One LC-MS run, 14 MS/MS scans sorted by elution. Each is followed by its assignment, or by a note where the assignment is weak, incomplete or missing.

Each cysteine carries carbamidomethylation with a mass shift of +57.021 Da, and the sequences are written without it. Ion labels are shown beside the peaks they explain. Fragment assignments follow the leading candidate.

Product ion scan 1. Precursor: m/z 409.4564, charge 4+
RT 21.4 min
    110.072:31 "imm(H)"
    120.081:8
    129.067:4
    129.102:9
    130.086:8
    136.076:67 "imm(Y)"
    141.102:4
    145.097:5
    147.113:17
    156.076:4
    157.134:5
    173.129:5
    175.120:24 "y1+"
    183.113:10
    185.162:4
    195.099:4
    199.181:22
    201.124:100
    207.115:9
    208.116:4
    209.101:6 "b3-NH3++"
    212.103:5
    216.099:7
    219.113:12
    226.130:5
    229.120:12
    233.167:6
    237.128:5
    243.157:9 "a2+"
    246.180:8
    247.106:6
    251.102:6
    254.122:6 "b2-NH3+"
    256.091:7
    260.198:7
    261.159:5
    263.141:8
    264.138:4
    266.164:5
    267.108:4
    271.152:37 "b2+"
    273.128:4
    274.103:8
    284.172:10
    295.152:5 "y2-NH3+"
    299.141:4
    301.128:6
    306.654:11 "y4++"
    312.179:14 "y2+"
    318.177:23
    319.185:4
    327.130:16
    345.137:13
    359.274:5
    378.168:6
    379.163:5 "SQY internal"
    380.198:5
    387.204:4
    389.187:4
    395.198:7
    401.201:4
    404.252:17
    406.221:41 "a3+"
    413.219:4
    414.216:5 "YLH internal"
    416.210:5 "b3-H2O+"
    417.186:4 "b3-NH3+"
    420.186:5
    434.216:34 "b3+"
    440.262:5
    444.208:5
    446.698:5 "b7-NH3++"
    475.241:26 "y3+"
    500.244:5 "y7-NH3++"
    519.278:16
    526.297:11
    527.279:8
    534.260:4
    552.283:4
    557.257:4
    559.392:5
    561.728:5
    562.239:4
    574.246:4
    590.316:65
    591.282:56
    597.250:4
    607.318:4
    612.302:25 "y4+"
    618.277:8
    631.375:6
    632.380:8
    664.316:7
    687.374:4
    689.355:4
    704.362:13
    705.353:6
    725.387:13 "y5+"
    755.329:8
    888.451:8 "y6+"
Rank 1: RNYPSQYLHYHR via the M+1 peak - confident
Chemical formula: C74H104N24O19 | Calculated mass: 1632.7910 Da | Share of listed intensity explained: 34% | Neutral mass: 1633.796 Da (M+1 peak)

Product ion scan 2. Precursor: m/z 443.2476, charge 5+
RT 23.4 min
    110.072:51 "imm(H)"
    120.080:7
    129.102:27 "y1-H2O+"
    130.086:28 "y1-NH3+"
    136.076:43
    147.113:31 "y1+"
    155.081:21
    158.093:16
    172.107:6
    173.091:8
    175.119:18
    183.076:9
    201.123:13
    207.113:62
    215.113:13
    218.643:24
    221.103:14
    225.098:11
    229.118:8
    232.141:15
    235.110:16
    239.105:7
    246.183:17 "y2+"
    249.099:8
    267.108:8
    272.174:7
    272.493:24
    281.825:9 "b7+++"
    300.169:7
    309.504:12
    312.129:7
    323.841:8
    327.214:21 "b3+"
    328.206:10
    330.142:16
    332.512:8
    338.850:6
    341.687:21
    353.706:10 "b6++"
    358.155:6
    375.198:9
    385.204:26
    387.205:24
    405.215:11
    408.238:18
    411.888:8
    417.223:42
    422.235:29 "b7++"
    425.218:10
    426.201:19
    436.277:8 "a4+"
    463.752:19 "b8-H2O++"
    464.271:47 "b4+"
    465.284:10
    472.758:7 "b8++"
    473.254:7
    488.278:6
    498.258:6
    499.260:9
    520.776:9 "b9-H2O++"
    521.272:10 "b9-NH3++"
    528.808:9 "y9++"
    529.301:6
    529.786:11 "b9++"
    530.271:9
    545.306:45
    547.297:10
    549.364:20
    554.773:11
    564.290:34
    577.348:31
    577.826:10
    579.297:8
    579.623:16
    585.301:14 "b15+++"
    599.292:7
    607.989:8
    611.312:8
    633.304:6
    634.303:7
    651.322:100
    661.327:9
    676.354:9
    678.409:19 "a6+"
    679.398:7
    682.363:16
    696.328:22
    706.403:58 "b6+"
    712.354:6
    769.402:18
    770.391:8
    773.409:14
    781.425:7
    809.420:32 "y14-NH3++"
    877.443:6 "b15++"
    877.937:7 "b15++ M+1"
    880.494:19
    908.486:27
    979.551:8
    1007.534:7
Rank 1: RLGHIEHTNPTDRPELVVK via the M+1 peak - probable
Chemical formula: C96H159N31O29 | Calculated mass: 2210.1920 Da | Share of listed intensity explained: 29% | Neutral mass: 2211.202 Da (M+1 peak)

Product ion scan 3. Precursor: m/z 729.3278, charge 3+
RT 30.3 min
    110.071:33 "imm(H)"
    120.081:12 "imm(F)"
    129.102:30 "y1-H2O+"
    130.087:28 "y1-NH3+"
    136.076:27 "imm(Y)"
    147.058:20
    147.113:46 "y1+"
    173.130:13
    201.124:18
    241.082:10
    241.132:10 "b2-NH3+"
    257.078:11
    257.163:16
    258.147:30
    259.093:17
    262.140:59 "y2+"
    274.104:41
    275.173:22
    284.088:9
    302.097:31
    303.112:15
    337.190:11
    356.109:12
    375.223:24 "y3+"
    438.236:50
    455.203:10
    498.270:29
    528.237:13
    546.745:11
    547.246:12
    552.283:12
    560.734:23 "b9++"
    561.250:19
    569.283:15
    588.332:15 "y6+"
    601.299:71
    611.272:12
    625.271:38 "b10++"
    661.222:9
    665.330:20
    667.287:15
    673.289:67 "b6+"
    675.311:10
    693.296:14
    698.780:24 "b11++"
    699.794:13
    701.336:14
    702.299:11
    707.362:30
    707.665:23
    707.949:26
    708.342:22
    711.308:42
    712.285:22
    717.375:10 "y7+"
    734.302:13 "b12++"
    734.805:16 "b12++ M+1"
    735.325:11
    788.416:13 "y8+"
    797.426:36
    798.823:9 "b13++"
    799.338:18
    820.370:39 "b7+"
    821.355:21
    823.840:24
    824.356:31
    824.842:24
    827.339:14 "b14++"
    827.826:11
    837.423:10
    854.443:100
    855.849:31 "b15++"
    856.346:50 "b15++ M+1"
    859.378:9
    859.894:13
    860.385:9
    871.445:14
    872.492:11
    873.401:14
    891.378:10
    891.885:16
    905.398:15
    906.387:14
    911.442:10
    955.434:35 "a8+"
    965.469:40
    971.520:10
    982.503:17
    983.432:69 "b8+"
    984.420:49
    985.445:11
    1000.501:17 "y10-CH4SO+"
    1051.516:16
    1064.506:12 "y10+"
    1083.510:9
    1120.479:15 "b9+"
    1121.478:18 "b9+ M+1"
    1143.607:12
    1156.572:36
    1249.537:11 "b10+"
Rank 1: TREGNDFYHEM[Oxidation]AEGGVLDK via the M+2 peak - confident
Chemical formula: C92H138N26O34S | Calculated mass: 2182.9589 Da | Share of listed intensity explained: 36% | Neutral mass: 2184.962 Da (M+2 peak)

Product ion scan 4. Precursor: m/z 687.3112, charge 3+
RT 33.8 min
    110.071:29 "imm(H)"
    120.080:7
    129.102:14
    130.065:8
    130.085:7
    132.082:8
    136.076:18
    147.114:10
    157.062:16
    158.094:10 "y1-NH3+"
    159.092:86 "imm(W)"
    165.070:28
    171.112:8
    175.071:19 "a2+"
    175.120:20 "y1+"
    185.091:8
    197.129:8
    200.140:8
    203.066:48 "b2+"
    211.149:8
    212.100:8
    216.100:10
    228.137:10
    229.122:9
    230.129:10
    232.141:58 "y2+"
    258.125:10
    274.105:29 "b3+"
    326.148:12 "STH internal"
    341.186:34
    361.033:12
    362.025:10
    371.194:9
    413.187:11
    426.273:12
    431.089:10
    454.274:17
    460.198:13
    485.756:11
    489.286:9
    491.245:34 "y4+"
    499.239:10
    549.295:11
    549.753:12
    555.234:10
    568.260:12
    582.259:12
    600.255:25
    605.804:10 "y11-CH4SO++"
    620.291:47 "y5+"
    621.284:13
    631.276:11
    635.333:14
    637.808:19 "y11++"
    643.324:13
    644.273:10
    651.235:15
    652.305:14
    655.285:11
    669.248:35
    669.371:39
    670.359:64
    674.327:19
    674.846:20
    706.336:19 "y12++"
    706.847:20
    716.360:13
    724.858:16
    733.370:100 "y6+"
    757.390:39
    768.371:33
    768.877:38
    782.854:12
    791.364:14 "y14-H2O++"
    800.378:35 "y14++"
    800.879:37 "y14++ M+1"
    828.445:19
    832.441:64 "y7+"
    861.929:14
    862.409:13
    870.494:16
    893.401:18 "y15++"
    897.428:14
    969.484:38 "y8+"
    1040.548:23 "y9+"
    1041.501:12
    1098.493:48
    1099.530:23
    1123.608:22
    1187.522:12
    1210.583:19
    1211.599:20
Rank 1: SDAWSTHSM[Oxidation]AHVLEMQGR via the M+1 peak - confident
Chemical formula: C85H131N27O29S2 | Calculated mass: 2057.9047 Da | Share of listed intensity explained: 40% | Neutral mass: 2058.912 Da (M+1 peak)

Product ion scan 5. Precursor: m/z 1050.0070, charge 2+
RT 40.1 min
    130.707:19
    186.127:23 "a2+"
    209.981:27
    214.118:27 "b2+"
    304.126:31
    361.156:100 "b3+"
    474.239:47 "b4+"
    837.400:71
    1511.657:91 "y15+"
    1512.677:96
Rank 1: NVM[Oxidation]LLPIGSGDDGAHSQNEK via the M+1 peak - possible / NVM[Oxidation]LLPVGSADDGAHSQNEK via the M+1 peak - unlikely
More than one peptide fits the precursor and some of the fragments.
Neutral mass: 2097.999 Da (M+1 peak)

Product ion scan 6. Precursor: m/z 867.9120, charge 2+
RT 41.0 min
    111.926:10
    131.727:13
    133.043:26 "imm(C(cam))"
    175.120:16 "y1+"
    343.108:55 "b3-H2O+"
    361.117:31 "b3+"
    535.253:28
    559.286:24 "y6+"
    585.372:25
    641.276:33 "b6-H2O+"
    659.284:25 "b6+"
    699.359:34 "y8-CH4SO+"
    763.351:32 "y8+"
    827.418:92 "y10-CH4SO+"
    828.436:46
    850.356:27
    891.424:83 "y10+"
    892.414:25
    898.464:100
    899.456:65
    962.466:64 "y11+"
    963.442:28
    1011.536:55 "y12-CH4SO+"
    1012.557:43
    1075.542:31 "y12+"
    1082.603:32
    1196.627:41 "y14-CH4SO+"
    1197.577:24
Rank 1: EACLNALAGAGM[Oxidation]GAAGQR via the M+1 peak - probable
Chemical formula: C68H116N24O25S2 | Calculated mass: 1732.7985 Da | Share of listed intensity explained: 58% | Neutral mass: 1733.809 Da (M+1 peak)

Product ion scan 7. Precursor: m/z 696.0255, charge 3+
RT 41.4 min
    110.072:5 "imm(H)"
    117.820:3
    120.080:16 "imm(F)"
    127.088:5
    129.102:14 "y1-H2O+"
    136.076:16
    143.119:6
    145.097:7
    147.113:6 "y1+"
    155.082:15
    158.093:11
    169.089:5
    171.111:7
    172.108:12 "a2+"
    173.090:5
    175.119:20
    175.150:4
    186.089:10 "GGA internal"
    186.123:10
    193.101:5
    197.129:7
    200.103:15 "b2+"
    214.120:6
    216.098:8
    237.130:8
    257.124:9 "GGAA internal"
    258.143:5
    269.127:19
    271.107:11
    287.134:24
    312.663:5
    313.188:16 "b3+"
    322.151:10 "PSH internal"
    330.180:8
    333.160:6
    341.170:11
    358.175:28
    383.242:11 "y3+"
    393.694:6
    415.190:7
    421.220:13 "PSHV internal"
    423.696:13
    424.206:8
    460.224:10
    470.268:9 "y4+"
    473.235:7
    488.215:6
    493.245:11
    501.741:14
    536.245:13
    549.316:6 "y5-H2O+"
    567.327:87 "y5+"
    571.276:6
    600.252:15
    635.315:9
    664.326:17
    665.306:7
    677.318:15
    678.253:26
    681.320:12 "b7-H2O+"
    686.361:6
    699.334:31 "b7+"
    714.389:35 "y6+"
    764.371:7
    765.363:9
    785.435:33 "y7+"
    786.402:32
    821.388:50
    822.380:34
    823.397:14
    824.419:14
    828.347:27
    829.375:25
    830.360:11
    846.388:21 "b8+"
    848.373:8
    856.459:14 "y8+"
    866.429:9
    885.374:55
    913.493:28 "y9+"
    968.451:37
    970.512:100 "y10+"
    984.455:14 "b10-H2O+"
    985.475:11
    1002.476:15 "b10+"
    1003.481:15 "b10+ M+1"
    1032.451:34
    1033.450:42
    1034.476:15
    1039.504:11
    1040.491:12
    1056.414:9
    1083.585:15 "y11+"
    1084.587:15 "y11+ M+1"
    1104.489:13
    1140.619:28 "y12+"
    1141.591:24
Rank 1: QAIQNSGM[Oxidation]VGLGGAAFPSHVK via the M+1 peak - confident
Chemical formula: C90H145N27O28S | Calculated mass: 2084.0473 Da | Share of listed intensity explained: 39% | Neutral mass: 2085.055 Da (M+1 peak)

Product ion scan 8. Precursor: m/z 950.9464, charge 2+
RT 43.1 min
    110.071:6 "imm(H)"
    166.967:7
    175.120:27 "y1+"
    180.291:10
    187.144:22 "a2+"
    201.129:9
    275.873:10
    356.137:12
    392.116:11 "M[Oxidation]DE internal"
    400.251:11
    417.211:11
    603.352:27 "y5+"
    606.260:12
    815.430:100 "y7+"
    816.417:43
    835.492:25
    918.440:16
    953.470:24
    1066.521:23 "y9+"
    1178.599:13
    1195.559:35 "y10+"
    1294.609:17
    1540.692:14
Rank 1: TLM[Oxidation]DEVENHPDEISVR via the M+1 peak - probable
Chemical formula: C78H126N22O31S | Calculated mass: 1898.8680 Da | Share of listed intensity explained: 52% | Neutral mass: 1899.878 Da (M+1 peak)

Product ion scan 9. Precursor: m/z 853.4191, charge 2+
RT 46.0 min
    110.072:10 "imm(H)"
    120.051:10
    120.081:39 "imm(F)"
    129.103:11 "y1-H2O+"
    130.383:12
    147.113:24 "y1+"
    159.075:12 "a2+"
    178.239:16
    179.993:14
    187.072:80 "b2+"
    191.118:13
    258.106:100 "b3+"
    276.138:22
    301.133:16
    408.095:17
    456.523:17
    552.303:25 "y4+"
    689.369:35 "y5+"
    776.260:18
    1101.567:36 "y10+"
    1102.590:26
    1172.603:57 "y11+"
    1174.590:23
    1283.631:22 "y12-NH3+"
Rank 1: DAAFQAGGANIHYLEK via the M+1 peak - probable / DAAFQ[Deamidated]AGGANIHYLEK - unlikely
The 1 Da shift has two readings: isotope or deamidation.
Chemical formula: C76H113N21O24 | Calculated mass: 1703.8267 Da | Share of listed intensity explained: 69% | Neutral mass: 1704.824 Da (M+1 peak)

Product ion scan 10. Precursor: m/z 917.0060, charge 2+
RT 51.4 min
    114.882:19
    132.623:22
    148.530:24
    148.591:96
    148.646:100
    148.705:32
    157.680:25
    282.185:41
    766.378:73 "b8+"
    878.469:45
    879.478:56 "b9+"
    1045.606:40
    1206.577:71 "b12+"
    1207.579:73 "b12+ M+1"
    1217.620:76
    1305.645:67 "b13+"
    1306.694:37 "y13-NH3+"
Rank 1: RPGTPAADLPDDVPLAVK via the M+1 peak - possible
Neutral mass: 1831.997 Da (M+1 peak)

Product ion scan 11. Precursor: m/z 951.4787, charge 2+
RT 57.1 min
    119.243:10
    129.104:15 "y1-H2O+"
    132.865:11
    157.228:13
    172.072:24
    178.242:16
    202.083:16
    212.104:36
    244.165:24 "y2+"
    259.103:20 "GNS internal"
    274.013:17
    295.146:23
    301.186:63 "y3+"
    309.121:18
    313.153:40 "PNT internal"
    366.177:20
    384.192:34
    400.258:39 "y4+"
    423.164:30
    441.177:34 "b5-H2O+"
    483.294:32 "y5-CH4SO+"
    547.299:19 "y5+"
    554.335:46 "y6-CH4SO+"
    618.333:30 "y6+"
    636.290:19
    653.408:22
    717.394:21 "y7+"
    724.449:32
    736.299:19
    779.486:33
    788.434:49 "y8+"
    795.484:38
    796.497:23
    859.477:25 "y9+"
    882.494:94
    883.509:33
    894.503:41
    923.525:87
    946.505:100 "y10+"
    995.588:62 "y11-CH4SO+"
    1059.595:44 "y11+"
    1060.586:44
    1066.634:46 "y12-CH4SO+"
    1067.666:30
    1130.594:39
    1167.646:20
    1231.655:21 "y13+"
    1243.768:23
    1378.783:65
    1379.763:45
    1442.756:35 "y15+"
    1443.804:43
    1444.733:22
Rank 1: EAGNSPNTALSAAVAM[Oxidation]VGPK via the M+1 peak - confident
Chemical formula: C79H133N23O29S | Calculated mass: 1899.9360 Da | Share of listed intensity explained: 42% | Neutral mass: 1900.943 Da (M+1 peak)

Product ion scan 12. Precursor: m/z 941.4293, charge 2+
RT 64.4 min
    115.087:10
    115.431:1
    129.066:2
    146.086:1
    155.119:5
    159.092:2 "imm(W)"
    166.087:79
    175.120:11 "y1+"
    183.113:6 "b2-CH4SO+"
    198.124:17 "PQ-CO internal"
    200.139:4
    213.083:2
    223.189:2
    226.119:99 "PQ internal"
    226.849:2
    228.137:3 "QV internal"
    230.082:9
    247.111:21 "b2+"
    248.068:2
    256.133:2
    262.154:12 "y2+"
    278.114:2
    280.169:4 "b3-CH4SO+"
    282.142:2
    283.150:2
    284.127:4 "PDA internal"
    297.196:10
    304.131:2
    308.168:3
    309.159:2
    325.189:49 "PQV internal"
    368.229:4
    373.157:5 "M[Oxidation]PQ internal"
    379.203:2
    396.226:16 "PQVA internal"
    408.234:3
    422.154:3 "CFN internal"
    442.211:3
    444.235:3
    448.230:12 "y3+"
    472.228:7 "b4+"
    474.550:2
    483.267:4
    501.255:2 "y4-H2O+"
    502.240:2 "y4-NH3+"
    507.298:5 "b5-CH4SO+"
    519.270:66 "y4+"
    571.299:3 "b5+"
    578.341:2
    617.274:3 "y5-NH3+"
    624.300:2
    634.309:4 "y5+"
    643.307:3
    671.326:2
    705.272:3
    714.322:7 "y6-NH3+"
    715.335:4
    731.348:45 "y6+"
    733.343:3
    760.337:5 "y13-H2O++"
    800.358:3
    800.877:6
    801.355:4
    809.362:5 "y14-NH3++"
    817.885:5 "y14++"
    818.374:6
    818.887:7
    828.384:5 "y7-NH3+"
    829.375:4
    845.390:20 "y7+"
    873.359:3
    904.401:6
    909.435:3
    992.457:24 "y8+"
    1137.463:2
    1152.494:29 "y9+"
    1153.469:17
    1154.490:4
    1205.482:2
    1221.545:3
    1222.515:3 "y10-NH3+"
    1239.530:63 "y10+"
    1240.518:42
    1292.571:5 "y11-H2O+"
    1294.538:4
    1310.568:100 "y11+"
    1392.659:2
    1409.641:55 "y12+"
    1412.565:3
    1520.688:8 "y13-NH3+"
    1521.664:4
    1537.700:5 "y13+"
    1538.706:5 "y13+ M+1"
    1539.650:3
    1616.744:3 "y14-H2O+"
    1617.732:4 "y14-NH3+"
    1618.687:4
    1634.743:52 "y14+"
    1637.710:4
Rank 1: VM[Oxidation]PQVASCFNPDAWSR via the M+1 peak - confident
Chemical formula: C81H121N23O25S2 | Calculated mass: 1879.8345 Da | Share of listed intensity explained: 72% | Neutral mass: 1880.844 Da (M+1 peak)

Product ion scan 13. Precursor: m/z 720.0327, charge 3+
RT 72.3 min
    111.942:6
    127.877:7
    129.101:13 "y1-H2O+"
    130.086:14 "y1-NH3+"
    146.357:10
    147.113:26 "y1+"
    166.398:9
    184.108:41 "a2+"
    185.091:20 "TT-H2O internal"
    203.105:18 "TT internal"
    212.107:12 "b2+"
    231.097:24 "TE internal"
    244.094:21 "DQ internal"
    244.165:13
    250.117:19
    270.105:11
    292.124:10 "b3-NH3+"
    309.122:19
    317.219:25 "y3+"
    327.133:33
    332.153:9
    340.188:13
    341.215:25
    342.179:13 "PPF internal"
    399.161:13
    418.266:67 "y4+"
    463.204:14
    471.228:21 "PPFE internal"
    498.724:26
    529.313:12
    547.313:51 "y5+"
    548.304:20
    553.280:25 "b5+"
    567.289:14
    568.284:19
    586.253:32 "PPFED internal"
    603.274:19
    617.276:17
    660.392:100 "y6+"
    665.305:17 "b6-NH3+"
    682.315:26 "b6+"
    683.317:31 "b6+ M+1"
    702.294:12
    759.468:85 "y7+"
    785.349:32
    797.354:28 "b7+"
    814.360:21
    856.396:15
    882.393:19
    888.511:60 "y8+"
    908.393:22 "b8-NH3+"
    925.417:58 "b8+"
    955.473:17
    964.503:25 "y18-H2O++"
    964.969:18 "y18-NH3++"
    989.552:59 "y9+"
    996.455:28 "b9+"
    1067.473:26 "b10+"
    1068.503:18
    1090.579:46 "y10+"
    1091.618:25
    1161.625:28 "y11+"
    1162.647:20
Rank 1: NPPPFEDQAATTEVLETGIK via the M+1 peak - confident
Chemical formula: C95H149N23O34 | Calculated mass: 2156.0637 Da | Share of listed intensity explained: 68% | Neutral mass: 2157.076 Da (M+1 peak)

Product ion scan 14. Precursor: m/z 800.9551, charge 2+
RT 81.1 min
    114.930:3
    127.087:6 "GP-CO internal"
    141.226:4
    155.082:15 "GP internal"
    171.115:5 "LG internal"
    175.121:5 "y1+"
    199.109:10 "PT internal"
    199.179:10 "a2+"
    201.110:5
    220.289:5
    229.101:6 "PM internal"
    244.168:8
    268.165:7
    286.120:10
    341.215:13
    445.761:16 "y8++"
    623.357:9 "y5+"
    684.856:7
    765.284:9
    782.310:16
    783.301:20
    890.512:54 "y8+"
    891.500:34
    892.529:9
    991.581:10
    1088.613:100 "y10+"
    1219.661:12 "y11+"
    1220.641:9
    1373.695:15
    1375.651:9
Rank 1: LLGPMPTPGIAYLTR via the M+1 peak - probable
Chemical formula: C74H122N18O19S | Calculated mass: 1598.8854 Da | Share of listed intensity explained: 56% | Neutral mass: 1599.896 Da (M+1 peak)

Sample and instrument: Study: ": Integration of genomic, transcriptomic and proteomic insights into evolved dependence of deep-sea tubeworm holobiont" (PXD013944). Recorded for this sample: organism: Paraescarpia echinospica with endosymbiont; material: trophosome; setting: deep-sea cold seep. Protease used: trypsin. MS instrument: LTQ Orbitrap.